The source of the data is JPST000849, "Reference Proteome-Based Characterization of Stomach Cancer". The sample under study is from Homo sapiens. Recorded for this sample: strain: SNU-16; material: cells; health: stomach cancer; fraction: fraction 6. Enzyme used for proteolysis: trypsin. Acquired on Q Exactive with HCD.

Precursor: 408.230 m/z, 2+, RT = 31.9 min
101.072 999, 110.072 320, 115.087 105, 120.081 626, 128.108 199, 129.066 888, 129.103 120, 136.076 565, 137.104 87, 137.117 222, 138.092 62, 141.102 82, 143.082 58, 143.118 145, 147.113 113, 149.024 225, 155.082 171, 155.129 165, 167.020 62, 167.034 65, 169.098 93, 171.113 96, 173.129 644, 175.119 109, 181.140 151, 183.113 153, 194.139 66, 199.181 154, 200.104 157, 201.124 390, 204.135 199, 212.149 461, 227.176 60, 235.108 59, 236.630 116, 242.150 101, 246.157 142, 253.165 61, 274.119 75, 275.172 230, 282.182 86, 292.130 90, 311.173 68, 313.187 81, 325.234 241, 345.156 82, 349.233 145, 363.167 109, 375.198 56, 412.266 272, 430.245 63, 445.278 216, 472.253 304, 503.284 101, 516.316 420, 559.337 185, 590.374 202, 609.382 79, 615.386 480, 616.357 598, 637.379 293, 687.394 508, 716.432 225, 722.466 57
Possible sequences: {"GAAGFSIGK[Label:13C(6)15N(2)]": "near certain"}
PTMs: a heavy SILAC label on K9
Calculated monoisotopic mass: 814.4429 Da
Explained intensity: 41%
Bonds covered: 7 of 8
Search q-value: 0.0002
Source protein: Small ribosomal subunit protein uS5m (MRPS5, P82675)
Position in protein: 252-260
Taxon: Homo sapiens
Neutral mass: 814.445 Da
Order taken from the database: G1-A2
Labelled peaks: 101.072 a2; 120.081 immonium F; 129.066 b2; 137.117 y1-H2O; 155.129 y1; 194.139 y2-H2O; 200.104 b3; 212.149 y2; 274.119 int GFS-H2O; 292.130 int GFS; 325.234 y3; 363.167 int AGFS; 412.266 y4; 559.337 y5; 616.357 y6; 687.394 y7